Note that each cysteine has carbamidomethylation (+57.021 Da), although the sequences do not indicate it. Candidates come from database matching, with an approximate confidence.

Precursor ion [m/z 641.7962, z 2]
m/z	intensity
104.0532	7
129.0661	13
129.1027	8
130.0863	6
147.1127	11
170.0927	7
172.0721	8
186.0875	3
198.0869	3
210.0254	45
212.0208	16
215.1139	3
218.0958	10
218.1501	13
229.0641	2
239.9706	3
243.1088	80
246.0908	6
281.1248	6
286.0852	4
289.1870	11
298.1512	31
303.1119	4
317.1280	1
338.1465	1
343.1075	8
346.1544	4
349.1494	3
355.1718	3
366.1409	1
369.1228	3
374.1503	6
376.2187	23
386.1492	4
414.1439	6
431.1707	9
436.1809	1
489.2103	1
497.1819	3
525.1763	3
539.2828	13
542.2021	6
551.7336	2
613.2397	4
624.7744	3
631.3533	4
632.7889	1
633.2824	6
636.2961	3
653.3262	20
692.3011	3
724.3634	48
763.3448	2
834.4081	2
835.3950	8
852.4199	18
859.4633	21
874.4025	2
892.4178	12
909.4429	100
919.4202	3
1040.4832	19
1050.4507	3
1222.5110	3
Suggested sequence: AGNMGQANYSAAK
Assignment confidence: 99%
Modified residues: none
Chemical formula: C52H83N17O19S
Monoisotopic mass: 1281.5772 Da
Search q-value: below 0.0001
Measured neutral mass: 1281.578 Da
Residues the ladder does not order: A1-G2
Marked peaks: imm(M) (104.05) | b2 (129.07) | y1-H2O (129.10) | y1-NH3 (130.09) | y1 (147.11) | int. GN (172.07) | int. GQ (186.09) | a3 (215.11) | int. NM-CO (218.10) | y2 (218.15) | b3 (243.11) | int. NM (246.09) | y3 (289.19) | int. GNM (303.11) | int. MGQ (317.13) | a4 (346.15) | int. ANY (349.15) | b4 (374.15) | y4 (376.22) | b5-NH3 (414.14) | b5 (431.17) | int. ANYS (436.18) | y5 (539.28) | b6-NH3 (542.20) | b7-NH3 (613.24) | prec-H2O^2 (632.79) | prec-NH3^2 (633.28) | y6-NH3 (636.30) | y6 (653.33) | y7 (724.36) | y8-H2O (834.41) | y8-NH3 (835.40) | y8 (852.42) | y9-NH3 (892.42) | y9 (909.44) | y10 (1040.48)

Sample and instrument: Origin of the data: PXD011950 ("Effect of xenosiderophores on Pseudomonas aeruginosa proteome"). Organism: Pseudomonas aeruginosa PAO1. Experimental condition: strain: PAO1; material: cell lysate; medium: iron-starvation medium. Digestion enzyme: trypsin. The spectra were recorded on Q Exactive.